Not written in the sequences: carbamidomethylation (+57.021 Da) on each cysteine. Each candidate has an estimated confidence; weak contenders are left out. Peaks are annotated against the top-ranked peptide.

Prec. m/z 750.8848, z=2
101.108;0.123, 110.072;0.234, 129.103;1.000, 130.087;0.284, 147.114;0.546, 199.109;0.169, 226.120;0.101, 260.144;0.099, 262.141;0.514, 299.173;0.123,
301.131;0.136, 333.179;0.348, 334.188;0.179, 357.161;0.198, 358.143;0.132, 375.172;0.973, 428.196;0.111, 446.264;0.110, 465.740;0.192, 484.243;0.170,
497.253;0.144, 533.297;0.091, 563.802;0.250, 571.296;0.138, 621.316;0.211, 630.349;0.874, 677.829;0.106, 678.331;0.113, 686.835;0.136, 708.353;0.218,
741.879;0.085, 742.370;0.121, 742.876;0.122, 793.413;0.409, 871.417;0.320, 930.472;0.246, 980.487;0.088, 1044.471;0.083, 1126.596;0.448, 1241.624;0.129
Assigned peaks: 147.114 [y1+] | 262.141 [y2+] | 333.179 [y3+] | 446.264 [y4+] | 533.297 [y5+] | 630.349 [y6+] | 793.413 [y7+] | 930.472 [y8+] | 465.740 [y8++] | 1126.596 [y10+] | 563.802 [y10++] | 1241.624 [y11+] | 621.316 [y11++] | 686.835 [y12++] | 260.144 [b2+] | 375.172 [b3+] | 571.296 [b5+] | 708.353 [b6+] | 871.417 [b7+] | 677.829 [b12++] | 129.103 [y1-H2O+] | 130.087 [y1-NH3+] | 357.161 [b3-H2O+] | 358.143 [b3-NH3+] | 101.108 [a1+] | 741.879 [precursor-H2O++] | 742.370 [precursor-NH3++] | 301.131 [HY internal] | 334.188 [PVH internal] | 484.243 [PSLAD internal] | 497.253 [PVHY internal] | 110.072 [immonium H] | 678.331 [b12++ isotope] | 742.876 [precursor-NH3++ isotope]
Best match: KMDPVHYPSLADK
Est. probability: 0.99
Molecular formula: C67H105N17O20S
Monoisotopic mass: 1499.7442 Da
Bond coverage: 11 of 12
From protein: Aldehyde oxidase (AOX1, Q06278)
Location: 536-548

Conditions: The sample derives from Homo sapiens. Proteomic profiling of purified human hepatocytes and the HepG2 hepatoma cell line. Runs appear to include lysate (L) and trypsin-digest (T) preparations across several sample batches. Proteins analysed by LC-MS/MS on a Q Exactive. Recorded for this sample: method: Q Exactive, LC-MS/MS. Digested with trypsin. The fragmentation method was HCD.